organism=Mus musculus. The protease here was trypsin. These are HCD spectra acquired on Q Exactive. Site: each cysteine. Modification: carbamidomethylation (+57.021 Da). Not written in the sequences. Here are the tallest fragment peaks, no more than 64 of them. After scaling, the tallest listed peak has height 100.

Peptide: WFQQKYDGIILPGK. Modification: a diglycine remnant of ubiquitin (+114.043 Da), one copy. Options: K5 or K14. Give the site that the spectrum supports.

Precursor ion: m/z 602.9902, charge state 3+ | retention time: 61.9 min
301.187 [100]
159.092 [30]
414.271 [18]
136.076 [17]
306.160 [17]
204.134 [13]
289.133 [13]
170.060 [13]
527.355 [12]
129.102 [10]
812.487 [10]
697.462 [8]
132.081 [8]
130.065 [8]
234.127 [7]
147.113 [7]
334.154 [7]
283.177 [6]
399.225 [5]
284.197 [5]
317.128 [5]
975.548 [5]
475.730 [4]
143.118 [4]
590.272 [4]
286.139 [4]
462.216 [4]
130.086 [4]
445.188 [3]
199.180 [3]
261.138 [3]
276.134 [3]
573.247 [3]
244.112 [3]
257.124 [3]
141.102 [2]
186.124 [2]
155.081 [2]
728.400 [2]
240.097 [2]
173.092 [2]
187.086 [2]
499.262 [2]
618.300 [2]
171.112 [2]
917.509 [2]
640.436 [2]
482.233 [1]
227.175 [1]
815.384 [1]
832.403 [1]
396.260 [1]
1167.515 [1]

What is seen for y2 at 204.134, y3 at 301.187 and y4 at 414.271 fits K5 and does not fit K14. The modification sits at K5, so the peptide is WFQQK(+114.04)YDGIILPGK.

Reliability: 99%
Ion assignments: 129.102 (y1-H2O), 130.086 (y1-NH3), 136.076 (Imm-Y), 143.118 (int. GI-CO), 147.113 (y1), 155.081 (int. PG), 159.092 (Imm-W), 171.112 (int. GI), 186.124 (y2-H2O), 199.180 (int. II-CO), 204.134 (y2), 227.175 (int. II), 257.124 (int. QQ), 276.134 (int. FQ), 283.177 (y3-H2O), 284.197 (int. GII), 286.139 (int. DGI), 301.187 (y3), 306.160 (a2), 334.154 (b2), 396.260 (y4-H2O), 399.225 (int. DGII), 414.271 (y4), 445.188 (b3-NH3), 462.216 (b3), 499.262 (int. QQK(+114.04)), 527.355 (y5), 573.247 (b4-NH3), 590.272 (b4), 640.436 (y6), 697.462 (y7), 728.400 (y12-H2O(2+)), 812.487 (y8), 815.384 (b5-NH3), 832.403 (b5), 975.548 (y9), 1167.515 (b8)